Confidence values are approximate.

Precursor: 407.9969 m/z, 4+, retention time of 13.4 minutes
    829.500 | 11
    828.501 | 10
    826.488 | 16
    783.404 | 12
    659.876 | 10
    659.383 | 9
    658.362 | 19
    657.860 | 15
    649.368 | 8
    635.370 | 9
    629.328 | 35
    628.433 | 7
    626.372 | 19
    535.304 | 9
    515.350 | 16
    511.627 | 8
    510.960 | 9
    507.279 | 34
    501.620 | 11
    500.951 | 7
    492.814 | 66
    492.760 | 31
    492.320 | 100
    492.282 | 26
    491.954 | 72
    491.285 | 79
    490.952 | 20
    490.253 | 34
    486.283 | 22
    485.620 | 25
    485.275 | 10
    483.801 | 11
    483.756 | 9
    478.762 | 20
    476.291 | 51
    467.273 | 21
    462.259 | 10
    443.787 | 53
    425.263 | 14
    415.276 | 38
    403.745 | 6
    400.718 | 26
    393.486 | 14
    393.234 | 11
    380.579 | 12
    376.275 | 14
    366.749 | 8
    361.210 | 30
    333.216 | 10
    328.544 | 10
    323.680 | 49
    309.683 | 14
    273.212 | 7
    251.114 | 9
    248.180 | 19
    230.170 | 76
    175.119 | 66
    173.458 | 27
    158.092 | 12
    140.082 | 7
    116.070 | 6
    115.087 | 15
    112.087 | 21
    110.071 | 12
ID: (+229.16)-MERPGPSLK(+229.16)R
Estimated confidence: 0.99
Calculated mass: 1627.9598 Da | Error: -0.8 ppm | Bond coverage: 8 of 9 | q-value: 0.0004 | Protein: Inositol-3-phosphate synthase 1 (ISYNA1, Q9NPH2) | Organism: Homo sapiens | Neutral mass: 1627.958 Da | Order taken from the database: L8-K9
Assignments: y1 at 175.119 | y4^2 at 366.749 | y5^2 at 415.276 | y6^2 at 443.787 | y7^3 at 328.544 | y8^3 at 380.579 | b1 at 361.210 | b2 at 490.253 | b3^2 at 323.680 | b5^2 at 400.718 | b7^2 at 492.760 | b9^3 at 485.620 | y1-NH3 at 158.092 | y2-NH3 at 515.350 | y3-NH3 at 628.433 | y7-NH3^2 at 483.801 | y9-NH3^2 at 626.372 | b3-NH3 at 629.328 | b5-NH3 at 783.404 | b7-H2O^2 at 483.756 | a1 at 333.216 | a2 at 462.259 | parent-NH3^4 at 403.745 | R-NH3 immonium at 112.087 | tag ion at 230.170

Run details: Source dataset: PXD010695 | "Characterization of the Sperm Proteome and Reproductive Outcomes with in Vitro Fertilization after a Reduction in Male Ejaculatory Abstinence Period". Material from Homo sapiens was analysed. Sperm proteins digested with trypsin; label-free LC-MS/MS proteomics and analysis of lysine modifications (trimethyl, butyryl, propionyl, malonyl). Recorded for this sample: material: sperm from semen; clinical group: normal. Proteolysis was carried out with trypsin. MS2 spectra: HCD, acquired on Orbitrap Fusion.